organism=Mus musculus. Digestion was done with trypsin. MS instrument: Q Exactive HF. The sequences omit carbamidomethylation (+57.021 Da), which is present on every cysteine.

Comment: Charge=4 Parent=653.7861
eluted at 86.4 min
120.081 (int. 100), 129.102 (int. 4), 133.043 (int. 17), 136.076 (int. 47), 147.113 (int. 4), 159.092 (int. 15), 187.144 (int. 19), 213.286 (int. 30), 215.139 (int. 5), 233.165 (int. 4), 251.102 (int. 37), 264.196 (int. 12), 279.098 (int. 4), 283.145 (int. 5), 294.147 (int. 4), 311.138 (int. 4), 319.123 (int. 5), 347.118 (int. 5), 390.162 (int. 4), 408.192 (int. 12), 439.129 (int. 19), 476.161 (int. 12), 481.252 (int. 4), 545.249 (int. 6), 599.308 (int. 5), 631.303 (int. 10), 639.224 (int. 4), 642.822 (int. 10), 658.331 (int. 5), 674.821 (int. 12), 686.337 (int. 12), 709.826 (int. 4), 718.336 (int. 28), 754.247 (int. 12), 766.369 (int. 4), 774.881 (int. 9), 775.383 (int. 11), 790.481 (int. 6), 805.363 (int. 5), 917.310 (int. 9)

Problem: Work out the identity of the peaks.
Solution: 147.113 (y1 +K), 294.147 (y2 +M[+15.9949]), 408.192 (y3 +N), 545.249 (y4 +H), 658.331 (y5 +L), 805.363 (y6 +M[+15.9949]), 631.303 (y10 2+), 674.821 (y11 2+ +S), 718.336 (y12 2+ +S), 774.881 (y13 2+ +L), 279.098 (b2 +DY), 439.129 (b3 +C), 754.247 (b5 +WE), 917.310 (b6 +Y), 129.102 (y1-H2O), 481.252 (y4-CH4SO), 599.308 (y10-CH4SO 2+), 642.822 (y11-CH4SO 2+), 686.337 (y12-CH4SO 2+), 709.826 (y12-NH3 2+), 766.369 (y13-NH3 2+), 251.102 (a2), 187.144 (internal TL-CO), 215.139 (internal TL), 283.145 (internal YF-CO), 311.138 (internal YF), 319.123 (internal CW-CO), 347.118 (internal CW), 390.162 (internal SSNT), 476.161 (internal CWE), 639.224 (internal YCWE), 120.081 (F immonium), 133.043 (C(cam) immonium), 136.076 (Y immonium), 159.092 (W immonium), 775.383 (y13 2+ M+1)

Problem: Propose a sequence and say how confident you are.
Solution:
- DYCWEYFLSSNTLQM[+15.9949]LHNM[+15.9949]K 0.99

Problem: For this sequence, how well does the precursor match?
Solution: theoretical_mz=653.7868; error=-1.1 ppm.

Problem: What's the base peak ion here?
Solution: m/z 120.081 is labelled F immonium, which refers to the immonium ion of phenylalanine.

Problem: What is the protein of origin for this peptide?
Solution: ATP-dependent DNA/RNA helicase DHX36 (Dhx36, Q8VHK9), residues 772 to 791.

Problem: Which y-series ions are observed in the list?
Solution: y1, y2, y3, y4, y5, y6, y10, y11, y12 and y13.